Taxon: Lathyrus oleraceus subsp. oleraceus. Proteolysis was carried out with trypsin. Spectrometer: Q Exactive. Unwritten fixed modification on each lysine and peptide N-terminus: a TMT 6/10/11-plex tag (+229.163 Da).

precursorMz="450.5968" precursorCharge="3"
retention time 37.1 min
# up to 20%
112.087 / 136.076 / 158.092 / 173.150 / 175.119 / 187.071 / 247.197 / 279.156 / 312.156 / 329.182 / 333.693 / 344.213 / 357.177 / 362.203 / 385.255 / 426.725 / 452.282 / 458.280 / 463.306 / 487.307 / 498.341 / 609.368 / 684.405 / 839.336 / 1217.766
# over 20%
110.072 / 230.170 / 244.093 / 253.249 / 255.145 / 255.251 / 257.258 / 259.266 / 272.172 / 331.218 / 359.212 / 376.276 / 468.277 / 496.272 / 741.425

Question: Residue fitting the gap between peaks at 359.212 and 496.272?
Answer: A residue mass of 137.059, that of histidine (H), matches the observed gap of 137.060.

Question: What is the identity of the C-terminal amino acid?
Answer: Arginine, symbol R.

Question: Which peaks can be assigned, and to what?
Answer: 175.119 y1, 272.172 y2, 385.255 y3, 498.341 y4, 684.405 y6, 741.425 y7, 359.212 b1, 496.272 b2, 333.693 b4++, 362.203 b5++, 426.725 b6++, 158.092 y1-NH3, 255.145 y2-NH3, 331.218 a1, 468.277 a2, 187.071 int. GE, 244.093 int. GGE, 357.177 int. LGGE, 110.072 immonium H, 112.087 immonium R-NH3, 230.170 whole tag

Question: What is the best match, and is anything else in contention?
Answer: EHLGGEIIPR (prob. 99%)

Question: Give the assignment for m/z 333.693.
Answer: That's b4++ at m/z 333.693, in other words the first 4 residues (EHLG), charge 2+.

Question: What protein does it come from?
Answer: DNA damage-binding protein 1 (KIW84_071575, A0A9D4VKK3, Pisum sativum), residues 574 to 583.